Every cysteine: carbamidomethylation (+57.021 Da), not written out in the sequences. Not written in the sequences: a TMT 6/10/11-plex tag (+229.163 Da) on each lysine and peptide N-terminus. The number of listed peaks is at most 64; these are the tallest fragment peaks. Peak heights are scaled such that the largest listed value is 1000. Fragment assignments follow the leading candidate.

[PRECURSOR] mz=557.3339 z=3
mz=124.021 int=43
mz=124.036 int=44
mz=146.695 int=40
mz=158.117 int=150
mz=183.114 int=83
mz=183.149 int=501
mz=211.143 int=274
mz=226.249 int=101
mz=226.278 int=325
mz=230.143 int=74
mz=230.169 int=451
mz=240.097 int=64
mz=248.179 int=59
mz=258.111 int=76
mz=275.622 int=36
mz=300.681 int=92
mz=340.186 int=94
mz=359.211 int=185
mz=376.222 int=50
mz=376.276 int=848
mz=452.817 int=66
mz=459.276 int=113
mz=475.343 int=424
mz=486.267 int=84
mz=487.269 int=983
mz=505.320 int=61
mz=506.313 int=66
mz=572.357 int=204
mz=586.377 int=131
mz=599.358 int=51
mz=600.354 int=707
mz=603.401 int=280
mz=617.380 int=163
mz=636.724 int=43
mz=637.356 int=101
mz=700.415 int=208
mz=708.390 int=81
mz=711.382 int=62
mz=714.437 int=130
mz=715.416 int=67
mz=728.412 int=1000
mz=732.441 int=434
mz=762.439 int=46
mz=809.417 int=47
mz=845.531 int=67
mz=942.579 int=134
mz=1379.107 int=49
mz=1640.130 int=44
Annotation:
376.28  y1 +K
475.34  y2 +V
603.40  y3 +Q
732.44  y4 +E
845.53  y5 +L
942.58  y6 +P
359.21  b1 +E
487.27  b2 +Q
600.35  b3 +L
728.41  b4 +Q
586.38  y3-NH3
714.44  y4-H2O
715.42  y4-NH3
711.38  b4-NH3
459.28  a2
572.36  a3
700.42  a4
183.15  int PL-CO
211.14  int PL
340.19  int PLE
230.17  whole tag
Interpretation: EQLQPLEQVK (99%)
Formula: C69[13C]8H130N16[15N]2O22; Error: -1.0 ppm; Intensity explained: 77%; Cleavages seen: 9 of 9; Source protein: Calcium uniporter regulatory subunit MCUb, mitochondrial (MCUB, Q9NWR8); Position in protein: 197-206; Species: Homo sapiens; Neutral mass: 1668.980 Da

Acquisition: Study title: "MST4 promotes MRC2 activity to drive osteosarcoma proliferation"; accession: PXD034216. Source species: Homo sapiens. The protease here was trypsin. How were the spectra acquired? On Orbitrap Fusion, using HCD.